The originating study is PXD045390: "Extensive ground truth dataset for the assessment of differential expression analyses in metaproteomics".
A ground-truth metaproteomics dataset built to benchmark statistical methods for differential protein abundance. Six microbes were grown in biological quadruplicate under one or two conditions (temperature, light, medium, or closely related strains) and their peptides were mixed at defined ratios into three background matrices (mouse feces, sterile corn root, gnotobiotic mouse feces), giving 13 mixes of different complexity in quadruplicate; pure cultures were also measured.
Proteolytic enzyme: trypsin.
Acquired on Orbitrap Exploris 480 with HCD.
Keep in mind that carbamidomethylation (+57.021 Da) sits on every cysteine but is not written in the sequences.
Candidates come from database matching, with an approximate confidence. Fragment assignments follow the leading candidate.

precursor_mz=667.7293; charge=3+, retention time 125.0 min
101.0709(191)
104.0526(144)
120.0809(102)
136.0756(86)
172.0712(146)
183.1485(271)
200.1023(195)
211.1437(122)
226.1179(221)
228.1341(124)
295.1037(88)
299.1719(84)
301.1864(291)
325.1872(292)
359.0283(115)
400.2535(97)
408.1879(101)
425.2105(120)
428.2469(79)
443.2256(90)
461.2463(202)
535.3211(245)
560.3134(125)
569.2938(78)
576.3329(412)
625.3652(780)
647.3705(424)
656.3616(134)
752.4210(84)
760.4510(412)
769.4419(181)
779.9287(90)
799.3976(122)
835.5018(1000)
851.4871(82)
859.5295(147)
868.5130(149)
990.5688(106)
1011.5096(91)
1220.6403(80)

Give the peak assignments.
301.1864 → y3+
400.2535 → y4+
625.3652 → y6+
835.5018 → y8+
228.1341 → b2+
428.2469 → b4+
656.3616 → b6+
769.4419 → b7+
868.5130 → b8+
752.4210 → b7-NH3+
851.4871 → b8-NH3+
299.1719 → internal VAQ
325.1872 → internal QVP
535.3211 → internal PIPQV
101.0709 → imm Q

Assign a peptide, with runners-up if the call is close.
LNSLIDIVAQVPIPQVPGK [confident, 98%]

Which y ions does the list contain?
y3, y4, y6 and y8.

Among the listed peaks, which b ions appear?
b2, b4, b6, b7 and b8.

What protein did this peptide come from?
AsmA domain-containing protein (RL3260, Q1ME78, Rhizobium johnstonii), residues 340 to 358; it is shared, with other genes numbering 7.